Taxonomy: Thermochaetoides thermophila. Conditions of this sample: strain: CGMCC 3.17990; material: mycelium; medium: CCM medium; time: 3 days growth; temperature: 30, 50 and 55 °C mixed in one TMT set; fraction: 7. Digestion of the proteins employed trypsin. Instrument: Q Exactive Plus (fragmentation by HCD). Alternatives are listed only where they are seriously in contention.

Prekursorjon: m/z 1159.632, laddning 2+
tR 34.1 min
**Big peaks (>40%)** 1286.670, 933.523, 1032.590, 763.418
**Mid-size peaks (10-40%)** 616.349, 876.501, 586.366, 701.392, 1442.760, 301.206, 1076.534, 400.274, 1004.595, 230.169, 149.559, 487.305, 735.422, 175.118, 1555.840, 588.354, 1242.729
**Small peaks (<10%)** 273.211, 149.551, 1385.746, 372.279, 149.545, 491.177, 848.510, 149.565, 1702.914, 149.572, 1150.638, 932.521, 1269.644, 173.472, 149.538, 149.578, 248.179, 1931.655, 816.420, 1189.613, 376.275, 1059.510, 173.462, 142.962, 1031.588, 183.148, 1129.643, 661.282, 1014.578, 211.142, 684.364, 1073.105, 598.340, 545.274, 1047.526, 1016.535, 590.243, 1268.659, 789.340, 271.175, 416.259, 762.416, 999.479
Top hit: (tmt)-AVSEFLGVPLPYDDVAQLR [almost certain, 99%]
Chemical formula: C104[13C]4H169N24[15N]O31 | Explained intensity: 88% | Backbone bonds with an ion: 15 of 18 | Protein: NADH-ubiquinone oxidoreductase 78 kDa subunit, mitochondrial (CTHT_0005960, G0RYA1) | Location: 635-653 | Taxon: Chaetomium thermophilum | Residues whose order the peaks leave open: P11-Y12, V15-A16, Q17-L18
Peaks accounted for: 175.118 y1, 183.148 int PL-CO, 211.142 int PL, 230.169 tag ion, 271.175 y2-NH3, 273.211 a1, 301.206 b1, 372.279 a2, 400.274 b2, 416.259 y3, 487.305 b3, 491.177 int PYDD, 586.366 y5, 588.354 a4, 590.243 int PYDDV, 598.340 b4-H2O, 616.349 b4, 661.282 int PYDDVA, 684.364 y6-NH3, 701.392 y6, 735.422 a5, 763.418 b5, 816.420 y7, 848.510 a6, 876.501 b6, 933.523 b7, 1004.595 a8, 1014.578 b8-H2O, 1032.590 b8, 1059.510 y9-NH3, 1076.534 y9, 1129.643 b9, 1189.613 y10, 1242.729 b10, 1268.659 y11-H2O, 1269.644 y11-NH3, 1286.670 y11, 1385.746 y12, 1442.760 y13, 1555.840 y14, 1702.914 y15